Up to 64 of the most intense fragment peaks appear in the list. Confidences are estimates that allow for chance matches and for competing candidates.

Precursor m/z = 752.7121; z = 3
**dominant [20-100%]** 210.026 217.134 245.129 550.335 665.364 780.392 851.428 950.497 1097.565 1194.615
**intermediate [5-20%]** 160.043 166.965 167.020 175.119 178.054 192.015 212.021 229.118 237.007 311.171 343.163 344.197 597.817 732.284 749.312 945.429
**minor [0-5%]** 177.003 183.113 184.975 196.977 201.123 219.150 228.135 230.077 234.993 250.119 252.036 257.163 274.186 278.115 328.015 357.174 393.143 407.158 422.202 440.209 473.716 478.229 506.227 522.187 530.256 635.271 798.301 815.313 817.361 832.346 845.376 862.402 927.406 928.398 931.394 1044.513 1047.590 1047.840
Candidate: IDNYENLTVPFVADDYLVR (very strong, 99%)
Formula: C103H154N24O33
Calculated monoisotopic mass: 2255.1110 Da
Mass error: +1.5 ppm
Share of listed intensity explained: 72%
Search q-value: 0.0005
Stretches of unproven order: I1-D2, T8-V9, Y16-L17
Assignments:
175.119 y1
201.123 a2
217.134 internal-PF-CO
228.135 internal-NL
229.118 b2
230.077 internal-DN
245.129 internal-PF
250.119 internal-NY-CO
257.163 y2-NH3
274.186 y2
278.115 internal-NY
343.163 b3
344.197 internal-VPF
393.143 internal-DNY
407.158 internal-NYE
478.229 a4
506.227 b4
522.187 internal-DNYE
550.335 y4
597.817 y10²⁺
635.271 b5
665.364 y5
732.284 b6-NH3
749.312 b6
780.392 y6
845.376 b7-NH3
851.428 y7
862.402 b7
945.429 b8-H2O
950.497 y8
1044.513 b9-H2O
1097.565 y9
1194.615 y10

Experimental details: Peptides were generated by digestion with trypsin. The instrument was Q Exactive HF, and the fragmentation method was HCD.